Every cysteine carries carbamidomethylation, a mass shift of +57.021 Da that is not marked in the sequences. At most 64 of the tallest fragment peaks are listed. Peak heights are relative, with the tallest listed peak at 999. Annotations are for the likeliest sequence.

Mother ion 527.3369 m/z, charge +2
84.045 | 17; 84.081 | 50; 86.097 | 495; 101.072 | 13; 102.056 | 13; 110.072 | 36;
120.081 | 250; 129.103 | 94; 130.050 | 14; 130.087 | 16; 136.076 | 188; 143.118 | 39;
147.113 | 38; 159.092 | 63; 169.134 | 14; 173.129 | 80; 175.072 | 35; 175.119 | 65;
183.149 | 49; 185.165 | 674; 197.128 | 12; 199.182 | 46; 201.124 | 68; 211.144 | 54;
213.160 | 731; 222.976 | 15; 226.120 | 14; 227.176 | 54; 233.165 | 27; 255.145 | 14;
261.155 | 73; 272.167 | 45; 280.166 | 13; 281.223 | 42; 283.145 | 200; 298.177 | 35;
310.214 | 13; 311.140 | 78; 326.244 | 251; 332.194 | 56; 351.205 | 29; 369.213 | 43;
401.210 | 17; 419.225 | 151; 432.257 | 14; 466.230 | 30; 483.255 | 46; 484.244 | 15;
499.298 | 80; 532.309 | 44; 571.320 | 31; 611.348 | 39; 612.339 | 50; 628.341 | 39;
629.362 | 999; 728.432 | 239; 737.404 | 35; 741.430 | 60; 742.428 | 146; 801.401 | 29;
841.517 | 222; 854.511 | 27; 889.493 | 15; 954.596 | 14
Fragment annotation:
629.362  y6
213.160  b2
185.165  a2
86.097  imm. L/I
326.244  b3
728.432  y7
841.517  y8
419.225  y4
129.103  y1-H2O
173.129  int(LS-CO)
261.155  y2
201.124  int(LS)
332.194  y3
227.176  int(LI)
211.144  int(PL)
84.081  imm. K-NH3
612.339  y6-NH3
183.149  int(PL-CO)
199.182  int(LI-CO)
483.255  int(PLSAN)
532.309  y5
369.213  int(PLSA)
611.348  y6-H2O
147.113  y1
298.177  int(PLS)
130.087  y1-NH3
954.596  y9
169.134  int(VP-CO)
310.214  int(IVP)
280.166  int(PLS-H2O)
197.128  int(VP)
Possible sequences:
#1 VLIVPLSANK [99%]
Mods: none
Chemical formula: C49H88N12O13
Monoisotopic mass: 1052.6594 Da
Intensity explained: 73%
Measured neutral mass: 1052.659 Da

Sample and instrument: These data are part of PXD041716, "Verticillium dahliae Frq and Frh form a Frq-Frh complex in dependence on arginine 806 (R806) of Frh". The sample analysed here came from Verticillium dahliae JR2. The study tests whether the clock proteins Frq and Frh of the plant pathogenic fungus Verticillium dahliae form a complex, and whether this depends on arginine 806 of Frh. GFP pull-downs from strains expressing Frh-GFP or Frh(R806H)-GFP were compared with a wild-type control carrying free GFP, in three biological replicates. Recorded for this sample: strain: JR2; material: mycelium; medium: simulated xylem medium; time: 2 days; extract: GFP pull-down eluate. The peptides come from proteins digested with trypsin. Data were collected on Q Exactive HF. Fragment peaks have been charge-reduced to 1+ wherever their charge could be determined.